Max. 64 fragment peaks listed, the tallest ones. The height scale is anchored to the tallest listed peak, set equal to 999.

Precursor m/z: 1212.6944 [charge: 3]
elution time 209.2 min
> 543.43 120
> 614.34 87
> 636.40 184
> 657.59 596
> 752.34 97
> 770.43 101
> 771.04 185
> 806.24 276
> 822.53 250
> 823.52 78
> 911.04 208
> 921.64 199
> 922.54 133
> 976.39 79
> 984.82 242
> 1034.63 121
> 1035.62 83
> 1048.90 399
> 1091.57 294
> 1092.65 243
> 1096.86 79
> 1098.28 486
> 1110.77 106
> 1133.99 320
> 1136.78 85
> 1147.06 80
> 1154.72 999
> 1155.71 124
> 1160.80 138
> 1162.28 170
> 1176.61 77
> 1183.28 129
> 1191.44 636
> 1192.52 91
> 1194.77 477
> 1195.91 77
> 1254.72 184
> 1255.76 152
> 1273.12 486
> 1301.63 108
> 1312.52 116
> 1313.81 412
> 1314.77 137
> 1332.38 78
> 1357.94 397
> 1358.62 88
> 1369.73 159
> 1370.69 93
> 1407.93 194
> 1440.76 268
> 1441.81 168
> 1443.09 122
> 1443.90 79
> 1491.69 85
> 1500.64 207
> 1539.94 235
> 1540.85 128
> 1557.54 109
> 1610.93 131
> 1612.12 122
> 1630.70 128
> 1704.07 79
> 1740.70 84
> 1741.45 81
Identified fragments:
636.40  y_3
822.53  y_5
921.64  y_6
1034.63  y_7
1091.57  y_8
1254.72  y_9
1369.73  y_10
1440.76  y_11
1162.28  y_19(2+)
543.43  b_3
614.34  b_4
1313.81  b_8
657.59  b_8(2+)
1610.93  b_11
806.24  b_11(2+)
911.04  b_13(2+)
984.82  b_14(2+)
1133.99  b_17(2+)
1191.44  b_18(2+)
1273.12  b_19(2+)
1301.63  b_20(2+)
1357.94  b_21(2+)
1407.93  b_22(2+)
1557.54  b_25(2+)
770.43  b_10(2+) or y_12(2+)
1048.90  y_17(2+) or b_15(2+)
1539.94  b_10 or y_12
922.54  y_6+i
1035.62  y_7+i
1092.65  y_8+i
1255.76  y_9+i
1314.77  b_8+i
1370.69  y_10+i
1441.81  y_11+i
1612.12  b_11+i
Rank 1: (+229.16)-TIVAINK(+229.16)DPEAPIFQ(+0.98)VADYGIVADLFK(+229.16)
Confidence: very weak
Lower-ranked matches: (+229.16)-TIVAINK(+229.16)DPEAPIFQVADYGIVADLFK(+229.16) selected as M+1 [very weak]; (+229.16)-TIVAIN(+0.98)K(+229.16)DPEAPIFQVADYGIVADLFK(+229.16) [very weak]
Precursor neutral mass: 3635.061 Da

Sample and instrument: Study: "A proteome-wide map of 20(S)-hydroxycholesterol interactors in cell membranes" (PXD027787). Taxonomy: Mus musculus. A biotinylated, photoreactive chemoproteomics probe mimicking the osteogenic oxysterol 20(S)-hydroxycholesterol was used to map its protein interactors in membranes of living mouse fibroblasts. Probe pulldowns with competition by 20(S)-hydroxycholesterol and related sterols were quantified by TMT multiplexing or label-free analysis. Sample details: strain: NIH3T3; material: cell lysate; extract: biotinylated 20(S)-hydroxycholesterol probe pulldown; method: TMT6plex labelling, real-time search. The protease used was trypsin. The method of fragmentation was CID. Expect fragment mass errors of up to 0.5 m/z.